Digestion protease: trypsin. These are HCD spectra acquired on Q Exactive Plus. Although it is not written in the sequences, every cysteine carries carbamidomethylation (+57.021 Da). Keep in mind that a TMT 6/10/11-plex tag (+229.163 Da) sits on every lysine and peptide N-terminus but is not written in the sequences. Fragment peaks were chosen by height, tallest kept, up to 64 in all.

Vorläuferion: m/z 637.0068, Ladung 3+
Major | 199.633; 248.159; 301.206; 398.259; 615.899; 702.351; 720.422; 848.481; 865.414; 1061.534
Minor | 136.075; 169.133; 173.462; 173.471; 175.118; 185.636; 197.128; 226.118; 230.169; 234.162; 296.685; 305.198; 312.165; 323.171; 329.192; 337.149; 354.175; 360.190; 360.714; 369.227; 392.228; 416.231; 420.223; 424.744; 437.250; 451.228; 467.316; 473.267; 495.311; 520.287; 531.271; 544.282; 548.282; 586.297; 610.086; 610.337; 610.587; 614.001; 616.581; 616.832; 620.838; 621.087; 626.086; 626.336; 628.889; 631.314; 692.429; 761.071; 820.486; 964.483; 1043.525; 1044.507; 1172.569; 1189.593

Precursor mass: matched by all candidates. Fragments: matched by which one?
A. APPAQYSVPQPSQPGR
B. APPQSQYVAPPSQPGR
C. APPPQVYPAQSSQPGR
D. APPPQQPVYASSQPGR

Select D (APPPQQPVYASSQPGR). The number of matched b and y ions is 6 for A, 6 for B, 9 for C and 15 for D.

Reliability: 99%
What each peak is:
- 136.075: imm(Y)
- 169.133: int(PV-CO)
- 175.118: y1
- 197.128: int(PV)
- 226.118: int(PQ)
- 230.169: intact tag
- 301.206: b1
- 312.165: y3-NH3
- 323.171: int(PPQ)
- 329.192: y3
- 354.175: int(PQQ)
- 360.190: int(PVY)
- 398.259: b2
- 420.223: int(PPPQ)
- 451.228: int(PPQQ)
- 467.316: a3
- 495.311: b3
- 531.271: y10^2
- 544.282: y5
- 548.282: int(PPPQQ)
- 586.297: y11-H2O^2
- 631.314: y6
- 692.429: a5
- 702.351: y7
- 720.422: b5
- 820.486: a6
- 848.481: b6
- 865.414: y8
- 964.483: y9
- 1043.525: y10-H2O
- 1044.507: y10-NH3
- 1061.534: y10
- 1172.569: y11-NH3
- 1189.593: y11